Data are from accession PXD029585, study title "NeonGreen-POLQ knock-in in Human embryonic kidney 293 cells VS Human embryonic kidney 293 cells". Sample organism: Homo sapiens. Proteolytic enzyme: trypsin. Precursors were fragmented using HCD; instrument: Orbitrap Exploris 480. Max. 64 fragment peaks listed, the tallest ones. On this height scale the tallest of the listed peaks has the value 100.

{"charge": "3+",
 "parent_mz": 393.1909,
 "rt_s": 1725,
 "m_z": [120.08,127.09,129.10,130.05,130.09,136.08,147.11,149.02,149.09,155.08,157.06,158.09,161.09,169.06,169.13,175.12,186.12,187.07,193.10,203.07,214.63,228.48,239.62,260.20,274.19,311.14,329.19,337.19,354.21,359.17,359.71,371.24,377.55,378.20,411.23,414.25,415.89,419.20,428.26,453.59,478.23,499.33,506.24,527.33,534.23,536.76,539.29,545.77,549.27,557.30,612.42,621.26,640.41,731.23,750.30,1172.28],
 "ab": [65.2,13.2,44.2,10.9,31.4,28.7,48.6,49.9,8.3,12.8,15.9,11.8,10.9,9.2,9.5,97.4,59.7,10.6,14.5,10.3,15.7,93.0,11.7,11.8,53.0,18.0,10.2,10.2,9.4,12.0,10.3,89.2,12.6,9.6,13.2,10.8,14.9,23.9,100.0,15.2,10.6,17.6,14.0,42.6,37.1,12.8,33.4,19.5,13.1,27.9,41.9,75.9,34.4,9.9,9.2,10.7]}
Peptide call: SDRFDEGPVR
Estimated confidence: very strong, 99%
PTMs: none
Chemical formula: C49H76N16O18
Error: -1.3 ppm
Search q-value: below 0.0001
Species: Homo sapiens
Observed mass: 1176.551 Da
Residues the ladder does not order: none
What each peak is: imm. F 120.08 | int GP-CO 127.09 | int GP 155.08 | y_1-NH3 158.09 | int EG-H2O 169.06 | y_1 175.12 | y_3²⁺ 186.12 | int EG 187.07 | b_2 203.07 | y_4²⁺ 214.63 | y_2 274.19 | b_5²⁺ 311.14 | y_3-NH3 354.21 | b_3 359.17 | y_3 371.24 | y_4-NH3 411.23 | int DRF 419.20 | y_4 428.26 | b_4 506.24 | int DRFD 534.23 | y_9-H2O²⁺ 536.76 | y_5-H2O 539.29 | y_9²⁺ 545.77 | y_5 557.30 | b_5 621.26 | b_6 750.30